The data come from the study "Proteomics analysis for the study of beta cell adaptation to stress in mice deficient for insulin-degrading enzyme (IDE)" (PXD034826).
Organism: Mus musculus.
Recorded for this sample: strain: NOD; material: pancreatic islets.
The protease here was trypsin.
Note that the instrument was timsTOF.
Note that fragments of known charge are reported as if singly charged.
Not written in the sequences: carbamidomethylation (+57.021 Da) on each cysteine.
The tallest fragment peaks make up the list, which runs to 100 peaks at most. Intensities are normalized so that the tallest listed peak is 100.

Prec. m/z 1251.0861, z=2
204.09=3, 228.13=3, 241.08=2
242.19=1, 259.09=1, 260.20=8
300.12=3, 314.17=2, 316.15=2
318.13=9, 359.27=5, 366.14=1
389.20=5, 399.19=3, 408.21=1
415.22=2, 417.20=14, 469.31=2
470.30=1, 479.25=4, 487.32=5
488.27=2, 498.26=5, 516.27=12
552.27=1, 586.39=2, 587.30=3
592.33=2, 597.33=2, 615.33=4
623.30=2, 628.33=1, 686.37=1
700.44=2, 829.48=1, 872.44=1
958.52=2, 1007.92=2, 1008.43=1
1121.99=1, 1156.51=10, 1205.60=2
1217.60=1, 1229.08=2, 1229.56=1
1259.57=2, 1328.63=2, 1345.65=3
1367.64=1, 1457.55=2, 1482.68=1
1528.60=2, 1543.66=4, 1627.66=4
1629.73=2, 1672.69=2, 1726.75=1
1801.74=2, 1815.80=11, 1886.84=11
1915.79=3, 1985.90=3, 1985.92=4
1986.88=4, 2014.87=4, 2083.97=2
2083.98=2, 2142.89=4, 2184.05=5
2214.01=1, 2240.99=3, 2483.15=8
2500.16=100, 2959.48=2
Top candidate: TTDVVVAGEFDQGSDEENVQVLK and a sodium ion in place of a proton (+21.982 Da), position not fixed by the fragments (0.90)
Protein match: Chymotrypsinogen B (Ctrb1, Q9CR35); Position in protein: 80-102; Protein's organism: Mus musculus; Neutral mass: 2500.158 Da
Annotation: 260.20 y2, 359.27 y3, 487.32 y4, 586.39 y5, 700.44 y6, 829.48 y7, 958.52 y8, 1217.60 y11, 1345.65 y12, 1482.68 y13, 1629.73 y14, 1815.80 y16, 1886.84 y17, 1985.90 y18, 2184.05 y20, 318.13 b3, 417.20 b4, 516.27 b5, 615.33 b6, 686.37 b7, 872.44 b9, 1156.51 b11, 1543.66 b15, 1672.69 b16, 1801.74 b17, 1915.79 b18, 2014.87 b19, 2142.89 b20, 242.19 y2-H2O, 469.31 y4-H2O, 470.30 y4-NH3, 1328.63 y12-NH3, 300.12 b3-H2O, 399.19 b4-H2O, 498.26 b5-H2O, 597.33 b6-H2O, 389.20 a4, 488.27 a5, 228.13 internal-VQ, 241.08 internal-EE-H2O, 259.09 internal-EE, 314.17 internal-DVV, 316.15 internal-TDV, 415.22 internal-TDVV, 1986.88 y18 M+1